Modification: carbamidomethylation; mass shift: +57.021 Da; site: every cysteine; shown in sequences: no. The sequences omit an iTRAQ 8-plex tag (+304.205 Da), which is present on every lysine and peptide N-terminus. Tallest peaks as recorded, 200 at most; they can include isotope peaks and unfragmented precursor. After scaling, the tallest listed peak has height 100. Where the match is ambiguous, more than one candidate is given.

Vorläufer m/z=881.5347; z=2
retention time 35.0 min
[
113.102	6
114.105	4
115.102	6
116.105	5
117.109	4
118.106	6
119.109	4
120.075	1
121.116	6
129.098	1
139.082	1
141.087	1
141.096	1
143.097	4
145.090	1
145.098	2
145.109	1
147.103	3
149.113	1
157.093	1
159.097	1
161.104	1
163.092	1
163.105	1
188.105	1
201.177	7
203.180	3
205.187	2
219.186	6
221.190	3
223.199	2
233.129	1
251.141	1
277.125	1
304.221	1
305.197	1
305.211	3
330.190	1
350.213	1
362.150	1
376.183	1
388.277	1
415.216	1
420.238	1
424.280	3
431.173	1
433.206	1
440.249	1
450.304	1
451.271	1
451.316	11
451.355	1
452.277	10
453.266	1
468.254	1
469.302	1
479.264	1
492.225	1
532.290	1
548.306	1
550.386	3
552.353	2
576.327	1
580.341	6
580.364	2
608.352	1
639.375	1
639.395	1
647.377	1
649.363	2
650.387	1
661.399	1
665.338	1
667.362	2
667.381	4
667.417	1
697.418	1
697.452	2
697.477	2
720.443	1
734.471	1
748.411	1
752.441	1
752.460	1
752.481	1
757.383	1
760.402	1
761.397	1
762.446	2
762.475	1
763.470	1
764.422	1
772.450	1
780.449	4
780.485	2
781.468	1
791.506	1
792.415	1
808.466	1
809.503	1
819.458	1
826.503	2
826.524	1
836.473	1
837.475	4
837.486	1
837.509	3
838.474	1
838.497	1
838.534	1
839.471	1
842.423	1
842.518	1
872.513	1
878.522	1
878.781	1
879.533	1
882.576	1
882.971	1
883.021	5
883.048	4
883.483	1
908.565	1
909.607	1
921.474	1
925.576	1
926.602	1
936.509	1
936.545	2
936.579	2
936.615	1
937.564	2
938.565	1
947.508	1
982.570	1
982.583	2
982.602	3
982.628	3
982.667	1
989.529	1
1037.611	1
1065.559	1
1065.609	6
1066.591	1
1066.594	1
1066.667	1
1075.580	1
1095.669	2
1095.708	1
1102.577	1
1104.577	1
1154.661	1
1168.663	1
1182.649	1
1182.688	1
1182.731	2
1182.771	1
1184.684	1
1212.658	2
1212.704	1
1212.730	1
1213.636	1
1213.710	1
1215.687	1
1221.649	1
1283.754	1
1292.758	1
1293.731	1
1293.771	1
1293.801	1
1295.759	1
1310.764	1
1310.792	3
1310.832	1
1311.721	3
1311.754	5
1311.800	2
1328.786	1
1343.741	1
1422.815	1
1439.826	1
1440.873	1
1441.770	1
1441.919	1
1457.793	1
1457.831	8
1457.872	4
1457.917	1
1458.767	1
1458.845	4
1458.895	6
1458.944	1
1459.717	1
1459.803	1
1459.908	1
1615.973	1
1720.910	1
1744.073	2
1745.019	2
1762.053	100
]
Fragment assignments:
y1: 451.316
y2: 550.386
y3: 697.452
y4: 826.503
y5: 925.576
y6: 982.583
y7: 1095.669
y8: 1182.688
y9: 1310.764
b1: 452.277
b2: 580.341
b3: 667.362
b4: 780.449
b5: 837.475
b6: 936.545
b8: 1212.658
b9: 1311.721
y9-H2O: 1292.758
y9-NH3(2+): 647.377
b3-H2O: 649.363
b4-H2O: 762.446
b5-H2O: 819.458
b9-H2O: 1293.731
a1: 424.280
a2: 552.353
a3: 639.375
a4: 752.460
prec-H2O(2+): 872.513
internal-VEF: 376.183
internal-GVEF: 433.206
tag ion: 305.211
reporter: 113.102
reporter: 114.105
reporter: 115.102
reporter: 116.105
reporter: 117.109
reporter: 118.106
reporter: 119.109
reporter: 121.116
b5 M+1: 838.474
y9-H2O M+1: 1293.771
Rank 1: FQSLGVEFVK
Certainty: near certain, 99%
Modifications: only the fixed ones; Formula: C69[13C]14H132N18[15N]2O21; Error: +14.9 ppm; Neutral mass: 1761.055 Da

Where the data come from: Sample source (organism): Arachis hypogaea. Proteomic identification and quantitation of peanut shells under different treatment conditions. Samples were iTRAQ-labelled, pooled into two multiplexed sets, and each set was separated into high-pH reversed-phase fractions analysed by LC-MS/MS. Sample details: run type: fraction series; material: shell; extract: high-pH reversed-phase peptide fraction; itraq channels: mixed treatment conditions. The peptides result from digestion with trypsin. Mass spectrometer: TripleTOF 5600.